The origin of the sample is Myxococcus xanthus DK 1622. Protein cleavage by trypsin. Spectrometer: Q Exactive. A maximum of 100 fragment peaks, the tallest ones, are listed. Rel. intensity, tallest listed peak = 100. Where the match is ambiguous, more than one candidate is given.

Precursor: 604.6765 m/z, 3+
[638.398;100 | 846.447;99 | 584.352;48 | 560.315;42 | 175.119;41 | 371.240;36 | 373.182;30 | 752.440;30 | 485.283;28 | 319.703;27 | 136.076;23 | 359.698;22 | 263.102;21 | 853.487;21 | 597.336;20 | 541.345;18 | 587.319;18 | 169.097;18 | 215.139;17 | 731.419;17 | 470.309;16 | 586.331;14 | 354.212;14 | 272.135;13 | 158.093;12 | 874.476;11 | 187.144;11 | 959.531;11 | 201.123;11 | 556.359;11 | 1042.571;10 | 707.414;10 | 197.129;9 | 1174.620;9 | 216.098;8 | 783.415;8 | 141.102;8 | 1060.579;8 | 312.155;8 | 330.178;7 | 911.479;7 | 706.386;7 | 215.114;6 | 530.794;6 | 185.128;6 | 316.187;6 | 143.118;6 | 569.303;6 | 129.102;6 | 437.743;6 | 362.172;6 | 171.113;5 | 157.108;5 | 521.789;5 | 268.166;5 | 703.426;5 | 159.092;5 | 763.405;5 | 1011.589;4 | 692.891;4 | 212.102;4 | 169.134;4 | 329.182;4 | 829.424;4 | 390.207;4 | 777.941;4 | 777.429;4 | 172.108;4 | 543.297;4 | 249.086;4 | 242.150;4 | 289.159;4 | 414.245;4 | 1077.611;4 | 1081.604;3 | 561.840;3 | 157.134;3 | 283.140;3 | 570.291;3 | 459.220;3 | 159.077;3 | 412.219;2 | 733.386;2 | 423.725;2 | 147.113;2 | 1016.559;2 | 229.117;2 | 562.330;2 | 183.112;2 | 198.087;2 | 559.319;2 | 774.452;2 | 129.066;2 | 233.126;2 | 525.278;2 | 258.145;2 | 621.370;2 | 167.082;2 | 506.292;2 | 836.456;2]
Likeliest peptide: RSGIAVFDITNPAVPVR
Match confidence: confident, 99%
Competing matches: -
Calculated monoisotopic mass: 1811.0054 Da; Mass error: +1.3 ppm; Matched intensity: 68%; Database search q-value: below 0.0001; Taxon: Myxococcus xanthus; Measured neutral mass: 1811.008 Da
Ions assigned: int PA-CO = 141.102, int GI-CO = 143.118, y1-H2O = 157.108, int IA-CO = 157.134, y1-NH3 = 158.093, int PA = 169.097, int VP-CO = 169.134, int GI = 171.113, y1 = 175.119, int IA = 185.128, int IT-CO = 187.144, int VP = 197.129, int TN-H2O = 198.087, int DI-CO = 201.123, int NP = 212.102, int IT = 215.139, int TN = 216.098, int DI = 229.117, int GIA = 242.150, int SGI = 258.145, int FD = 263.102, int PAV = 268.166, int NPA = 283.140, y6++ = 319.703, int ITN = 329.182, y3-NH3 = 354.212, int VFD = 362.172, y3 = 371.240, b4 = 414.245, b8++ = 423.725, y4 = 470.309, b5 = 485.283, b10-H2O++ = 521.789, b10++ = 530.794, y5 = 541.345, a6 = 556.359, b6 = 584.352, y6-NH3 = 621.370, y6 = 638.398, a7 = 703.426, b7 = 731.419, y7 = 752.440, b8-NH3 = 829.424, y8-NH3 = 836.456, b8 = 846.447, y8 = 853.487, b9 = 959.531, b10-H2O = 1042.571, b10 = 1060.579, y10 = 1081.604, b11 = 1174.620